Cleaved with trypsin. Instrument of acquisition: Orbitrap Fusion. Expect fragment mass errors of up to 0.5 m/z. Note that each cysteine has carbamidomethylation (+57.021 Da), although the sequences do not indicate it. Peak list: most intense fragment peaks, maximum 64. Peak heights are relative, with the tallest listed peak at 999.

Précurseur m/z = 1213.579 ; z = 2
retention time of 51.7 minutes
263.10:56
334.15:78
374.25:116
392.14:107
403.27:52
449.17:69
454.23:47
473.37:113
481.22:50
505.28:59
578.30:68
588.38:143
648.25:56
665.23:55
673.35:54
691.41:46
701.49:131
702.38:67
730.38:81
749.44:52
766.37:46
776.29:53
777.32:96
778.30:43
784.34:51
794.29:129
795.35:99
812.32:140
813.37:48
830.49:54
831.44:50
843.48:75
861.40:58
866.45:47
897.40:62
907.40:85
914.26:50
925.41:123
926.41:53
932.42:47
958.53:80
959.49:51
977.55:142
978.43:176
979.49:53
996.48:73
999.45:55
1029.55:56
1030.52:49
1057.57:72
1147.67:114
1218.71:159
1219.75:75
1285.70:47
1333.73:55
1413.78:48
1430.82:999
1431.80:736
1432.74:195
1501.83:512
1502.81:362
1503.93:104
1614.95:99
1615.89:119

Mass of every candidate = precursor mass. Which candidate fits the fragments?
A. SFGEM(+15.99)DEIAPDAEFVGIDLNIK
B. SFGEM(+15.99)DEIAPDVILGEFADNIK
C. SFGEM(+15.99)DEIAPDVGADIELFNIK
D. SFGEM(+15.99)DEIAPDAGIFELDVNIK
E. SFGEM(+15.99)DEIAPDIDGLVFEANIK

D (SFGEM(+15.99)DEIAPDAGIFELDVNIK).

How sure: 99%
What each peak is:
374.25	y3+
473.37	y4+
588.38	y5+
701.49	y6+
830.49	y7+
977.55	y8+
1147.67	y10+
1218.71	y11+
1333.73	y12+
1430.82	y13+
1501.83	y14+
1614.95	y15+
812.32	b7+
925.41	b8+
996.48	b9+
1413.78	y13-NH3+
403.27	b4-H2O+
665.23	b6-H2O+
794.29	b7-H2O+
907.40	b8-H2O+
978.43	b9-H2O+
784.34	a7+
897.40	a8+
702.38	y6+ M+1
813.37	b7+ M+1
926.41	b8+ M+1
979.49	b9-H2O+ M+1
1219.75	y11+ M+1
1431.80	y13+ M+1
1502.81	y14+ M+1
1615.89	y15+ M+1